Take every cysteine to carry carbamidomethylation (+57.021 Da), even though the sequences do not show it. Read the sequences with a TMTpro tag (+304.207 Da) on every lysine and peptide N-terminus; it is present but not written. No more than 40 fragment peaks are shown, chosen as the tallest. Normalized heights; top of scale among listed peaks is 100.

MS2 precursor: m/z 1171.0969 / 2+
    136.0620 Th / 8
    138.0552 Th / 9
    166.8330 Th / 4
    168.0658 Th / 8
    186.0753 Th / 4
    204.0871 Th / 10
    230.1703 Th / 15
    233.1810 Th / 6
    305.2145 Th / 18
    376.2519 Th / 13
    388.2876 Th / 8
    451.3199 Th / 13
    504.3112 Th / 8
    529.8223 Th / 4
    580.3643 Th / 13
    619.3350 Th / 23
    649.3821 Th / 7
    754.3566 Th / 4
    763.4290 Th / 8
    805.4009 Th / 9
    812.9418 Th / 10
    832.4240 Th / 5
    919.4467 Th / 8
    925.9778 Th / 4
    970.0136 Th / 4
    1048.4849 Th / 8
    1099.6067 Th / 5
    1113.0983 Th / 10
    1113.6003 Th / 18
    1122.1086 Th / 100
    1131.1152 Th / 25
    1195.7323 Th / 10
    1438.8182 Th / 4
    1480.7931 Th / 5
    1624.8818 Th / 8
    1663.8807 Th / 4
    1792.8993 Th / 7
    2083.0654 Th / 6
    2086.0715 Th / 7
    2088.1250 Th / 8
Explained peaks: 451.3199 [y1 +K], 580.3643 [y2 +E], 376.2519 [b1 +A], 504.3112 [b2 +Q], 619.3350 [b3 +D], 805.4009 [b5 +GE], 919.4467 [b6 +N], 1048.4849 [b7 +E], 1480.7931 [b8 +K], 649.3821 [y3-H3PO4], 763.4290 [y4-H3PO4], 1195.7323 [y5-H3PO4], 1438.8182 [y7-H3PO4], 1624.8818 [y9-H3PO4], 812.9418 [y9-H3PO4++], 832.4240 [b10-H3PO4++], 1792.8993 [b11-H3PO4], 1122.1086 [p-H3PO4++], 305.2145 [tag ion]
Ranked matches:
#1 AQDGENEKNS(ph)EK - 99%
Error: +0.5 ppm | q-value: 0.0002 | Protein: SWI/SNF complex subunit SMARCC1 (SMARCC1, Q92922) | Observed mass: 2340.179 Da

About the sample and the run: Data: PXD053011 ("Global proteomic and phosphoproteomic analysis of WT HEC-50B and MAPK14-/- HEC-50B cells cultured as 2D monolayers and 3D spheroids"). Sampled organism(s): Homo sapiens. Sample details: strain: HEC-50B; material: cells; time: 12 days culture; extract: phosphopeptides (Fe-NTA enrichment); mixed conditions: wild type and MAPK14 knockout, 2D monolayer and 3D spheroid; fraction: 1. Proteolysis was carried out with trypsin. Spectra were acquired by HCD fragmentation; the instrument was Orbitrap Exploris 480.